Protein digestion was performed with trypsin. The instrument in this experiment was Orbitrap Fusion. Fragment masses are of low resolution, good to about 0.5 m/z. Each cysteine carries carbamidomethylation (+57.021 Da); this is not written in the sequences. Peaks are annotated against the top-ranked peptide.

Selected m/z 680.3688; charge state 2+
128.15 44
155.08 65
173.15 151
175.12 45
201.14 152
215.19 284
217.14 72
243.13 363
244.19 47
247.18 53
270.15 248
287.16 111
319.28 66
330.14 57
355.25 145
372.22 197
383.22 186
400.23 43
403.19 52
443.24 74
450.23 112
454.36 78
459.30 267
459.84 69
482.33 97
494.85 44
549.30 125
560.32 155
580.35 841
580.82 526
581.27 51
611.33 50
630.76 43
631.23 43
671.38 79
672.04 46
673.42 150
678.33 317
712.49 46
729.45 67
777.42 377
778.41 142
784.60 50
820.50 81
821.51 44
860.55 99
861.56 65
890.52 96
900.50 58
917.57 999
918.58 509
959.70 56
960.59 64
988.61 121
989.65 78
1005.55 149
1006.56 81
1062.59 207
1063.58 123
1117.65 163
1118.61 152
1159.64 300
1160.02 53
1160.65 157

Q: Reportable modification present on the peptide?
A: No modification to report.

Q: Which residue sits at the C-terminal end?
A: Arginine [R].

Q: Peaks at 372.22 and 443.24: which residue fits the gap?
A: That is a gap of 71.02, so it matches alanine (A) (residue mass 71.04).

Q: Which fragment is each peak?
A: 175.12 y1 +R, 459.30 y4 +NLG, 560.32 y5 +T, 673.42 y6 +I, 820.50 y7 +F, 917.57 y8 +P, 988.61 y9 +A, 494.85 y9^2+, 1117.65 y10 +E, 243.13 b2 +LE, 372.22 b3 +E, 443.24 b4 +A, 900.50 y8-NH3, 215.19 a2, 671.38 p-H2O^2+, 821.51 y7 13C, 918.58 y8 13C, 989.65 y9 13C

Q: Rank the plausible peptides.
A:
1. LEEAPFITNLGR (firm)

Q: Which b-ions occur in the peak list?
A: b2, b3 and b4.

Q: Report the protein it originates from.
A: Precorrin-8X methylmutase CbiC/CobH (Nmar_0080, A9A119), residues 178 to 189.

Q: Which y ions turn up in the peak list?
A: y1, y4, y5, y6, y7, y8, y9 and y10.

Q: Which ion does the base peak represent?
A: m/z 917.57 is labelled y8, which refers to the last 8 residues (PFITNLGR), charge 1+.